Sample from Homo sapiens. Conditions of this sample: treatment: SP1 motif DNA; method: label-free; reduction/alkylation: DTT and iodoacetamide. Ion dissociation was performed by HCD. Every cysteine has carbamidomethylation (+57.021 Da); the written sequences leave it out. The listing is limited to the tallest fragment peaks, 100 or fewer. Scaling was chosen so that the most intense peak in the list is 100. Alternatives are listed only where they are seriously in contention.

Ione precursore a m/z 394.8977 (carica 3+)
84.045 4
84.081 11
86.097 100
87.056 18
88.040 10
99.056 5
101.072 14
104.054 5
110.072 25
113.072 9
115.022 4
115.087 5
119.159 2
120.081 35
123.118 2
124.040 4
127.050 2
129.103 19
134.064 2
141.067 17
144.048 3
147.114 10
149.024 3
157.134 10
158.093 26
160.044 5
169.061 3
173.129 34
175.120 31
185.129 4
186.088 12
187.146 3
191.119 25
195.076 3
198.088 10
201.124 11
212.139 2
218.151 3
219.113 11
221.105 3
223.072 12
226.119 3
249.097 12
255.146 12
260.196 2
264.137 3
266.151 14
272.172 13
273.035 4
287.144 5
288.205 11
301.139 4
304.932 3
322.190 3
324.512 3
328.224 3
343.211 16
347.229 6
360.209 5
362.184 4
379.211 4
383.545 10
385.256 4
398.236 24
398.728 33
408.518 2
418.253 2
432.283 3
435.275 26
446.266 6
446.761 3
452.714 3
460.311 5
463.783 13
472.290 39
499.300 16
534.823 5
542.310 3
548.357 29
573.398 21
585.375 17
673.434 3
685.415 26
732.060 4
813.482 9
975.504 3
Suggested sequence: NAALQHLFIR
Probability correct: 99%
Other contenders: n/a
Modifications: none | Error: +3.7 ppm | Bond coverage: 9 of 9 | Protein match: PR domain zinc finger protein 10 (PRDM10, Q9NQV6) | Protein's organism: Homo sapiens | Measured neutral mass: 1181.671 Da | Order not shown by the fragments: none
Annotated peaks:
175.120: y1
288.205: y2
435.275: y3
548.357: y4
685.415: y5
343.211: y5²⁺
813.482: y6
463.783: y7²⁺
499.300: y8²⁺
534.823: y9²⁺
186.088: b2
418.253: y3-NH3
398.728: y6-NH3²⁺
169.061: b2-NH3
87.056: a1
158.093: a2
157.134: int. AL-CO
185.129: int. AL
379.211: int. LQH
84.045: imm. Q-NH3
86.097: imm. L/I
101.072: imm. Q
110.072: imm. H
120.081: imm. F